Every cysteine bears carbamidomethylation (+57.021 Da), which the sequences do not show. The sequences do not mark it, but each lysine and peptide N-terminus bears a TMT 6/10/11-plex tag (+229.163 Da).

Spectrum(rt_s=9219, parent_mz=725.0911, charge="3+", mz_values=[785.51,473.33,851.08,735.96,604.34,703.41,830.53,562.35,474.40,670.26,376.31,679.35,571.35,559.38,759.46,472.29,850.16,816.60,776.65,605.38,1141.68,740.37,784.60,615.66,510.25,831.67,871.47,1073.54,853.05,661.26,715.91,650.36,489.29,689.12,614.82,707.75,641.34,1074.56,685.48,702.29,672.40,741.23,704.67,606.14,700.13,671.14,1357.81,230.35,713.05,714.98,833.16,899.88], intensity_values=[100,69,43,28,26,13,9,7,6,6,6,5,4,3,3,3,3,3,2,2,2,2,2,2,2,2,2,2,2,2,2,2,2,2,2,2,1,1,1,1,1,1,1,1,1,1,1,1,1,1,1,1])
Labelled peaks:
376.31: y1
473.33: y2
604.34: y3
703.41: y4
816.60: y5
559.38: b3
759.46: b5
830.53: b6
1141.68: b9
571.35: b9(2+)
679.35: b11(2+)
735.96: b12(2+)
785.51: b13(2+)
851.08: b14(2+)
562.35: b9-H2O(2+)
776.65: b13-H2O(2+)
474.40: y2+i
605.38: y3+i
831.67: b6+i
First choice: LTDLSAPTLSELVMPK (99%)
PTMs: only the fixed ones; Elemental formula: C92[13C]8H171N19[15N]2O29S; Monoisotopic mass: 2172.2481 Da; Precursor mass error: +1.5 ppm; Intensity explained: 85%; Bonds covered: 9 of 15; Protein's organism: Paratrimastix pyriformis; Precursor neutral mass: 2172.251 Da

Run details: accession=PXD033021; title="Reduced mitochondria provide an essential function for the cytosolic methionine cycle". The origin of the sample is Paratrimastix pyriformis. Experimental condition: material: cells; tmt channels: differential centrifugation subcellular fractions (LOPIT). enzyme=trypsin. How were the spectra acquired? On Orbitrap Fusion, using CID. Fragments were measured at unit resolution, so match them within 0.5 m/z.